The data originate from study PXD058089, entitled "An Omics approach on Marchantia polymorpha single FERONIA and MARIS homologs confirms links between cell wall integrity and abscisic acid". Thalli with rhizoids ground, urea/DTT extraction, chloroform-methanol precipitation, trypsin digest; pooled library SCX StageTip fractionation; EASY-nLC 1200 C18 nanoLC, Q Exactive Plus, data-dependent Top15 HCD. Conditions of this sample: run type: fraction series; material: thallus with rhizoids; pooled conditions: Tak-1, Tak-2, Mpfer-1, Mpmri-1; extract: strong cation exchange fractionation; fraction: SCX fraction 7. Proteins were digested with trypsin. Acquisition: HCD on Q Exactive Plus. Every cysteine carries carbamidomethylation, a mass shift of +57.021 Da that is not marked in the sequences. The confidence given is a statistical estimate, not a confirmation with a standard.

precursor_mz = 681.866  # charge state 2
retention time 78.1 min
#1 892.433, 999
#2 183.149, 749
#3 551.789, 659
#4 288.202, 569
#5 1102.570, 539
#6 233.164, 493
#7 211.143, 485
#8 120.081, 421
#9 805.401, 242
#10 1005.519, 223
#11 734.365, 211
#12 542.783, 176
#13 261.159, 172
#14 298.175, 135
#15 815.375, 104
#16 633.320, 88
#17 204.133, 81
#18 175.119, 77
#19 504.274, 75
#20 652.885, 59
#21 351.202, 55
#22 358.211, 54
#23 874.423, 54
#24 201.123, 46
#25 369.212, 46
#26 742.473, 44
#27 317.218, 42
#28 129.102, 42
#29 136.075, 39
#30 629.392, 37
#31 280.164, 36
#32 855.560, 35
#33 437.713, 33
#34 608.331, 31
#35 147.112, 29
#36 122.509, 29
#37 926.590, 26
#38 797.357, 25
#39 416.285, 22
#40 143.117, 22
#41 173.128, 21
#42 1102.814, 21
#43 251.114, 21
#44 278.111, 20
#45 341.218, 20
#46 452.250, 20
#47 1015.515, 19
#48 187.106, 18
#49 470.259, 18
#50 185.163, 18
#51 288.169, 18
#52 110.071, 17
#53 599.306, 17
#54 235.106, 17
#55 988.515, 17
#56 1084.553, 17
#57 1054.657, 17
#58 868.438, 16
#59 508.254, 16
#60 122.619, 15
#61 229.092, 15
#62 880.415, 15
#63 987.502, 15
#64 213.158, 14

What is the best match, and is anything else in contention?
{"FLPLSATETDLR": "secure, 99%"}

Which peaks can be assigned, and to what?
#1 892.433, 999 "y8"
#2 183.149, 749 "int. LP-CO"
#3 551.789, 659 "y10²⁺"
#4 288.202, 569 "y2"
#5 1102.570, 539 "y10"
#6 233.164, 493 "a2"
#7 211.143, 485 "int. LP"
#8 120.081, 421 "F immonium"
#9 805.401, 242 "y7"
#10 1005.519, 223 "y9"
#11 734.365, 211 "y6"
#12 542.783, 176 "y10-H2O²⁺"
#13 261.159, 172 "b2"
#14 298.175, 135 "int. PLS"
#15 815.375, 104 "unknown"
#16 633.320, 88 "y5"
#17 204.133, 81 "unknown"
#18 175.119, 77 "y1"
#19 504.274, 75 "y4"
#20 652.885, 59 "unknown"
#21 351.202, 55 "unknown"
#22 358.211, 54 "b3"
#23 874.423, 54 "y8-H2O"
#24 201.123, 46 "int. LS"
#25 369.212, 46 "int. PLSA"
#26 742.473, 44 "unknown"
#27 317.218, 42 "unknown"
#28 129.102, 42 "unknown"
#29 136.075, 39 "unknown"
#30 629.392, 37 "unknown"
#31 280.164, 36 "int. PLS-H2O"
#32 855.560, 35 "unknown"
#33 437.713, 33 "y8-H2O²⁺"
#34 608.331, 31 "y11²⁺"
#35 147.112, 29 "unknown"
#36 122.509, 29 "unknown"
#37 926.590, 26 "unknown"
#38 797.357, 25 "unknown"
#39 416.285, 22 "unknown"
#40 143.117, 22 "unknown"
#41 173.128, 21 "int. LS-CO"
#42 1102.814, 21 "unknown"
#43 251.114, 21 "unknown"
#44 278.111, 20 "unknown"
#45 341.218, 20 "unknown"
#46 452.250, 20 "unknown"
#47 1015.515, 19 "unknown"
#48 187.106, 18 "unknown"
#49 470.259, 18 "int. PLSAT"
#50 185.163, 18 "unknown"
#51 288.169, 18 "unknown"
#52 110.071, 17 "unknown"
#53 599.306, 17 "unknown"
#54 235.106, 17 "unknown"
#55 988.515, 17 "unknown"
#56 1084.553, 17 "y10-H2O"
#57 1054.657, 17 "unknown"
#58 868.438, 16 "unknown"
#59 508.254, 16 "unknown"
#60 122.619, 15 "unknown"
#61 229.092, 15 "unknown"
#62 880.415, 15 "unknown"
#63 987.502, 15 "y9-H2O"
#64 213.158, 14 "unknown"

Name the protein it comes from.
RRM domain-containing protein (AXG93_2334s1040, A0A176W5K4), residues 329 to 340; it is shared, with other genes numbering 1.

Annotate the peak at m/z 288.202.
That peak, m/z 288.202, is y2: the last 2 residues (LR), charge 1+.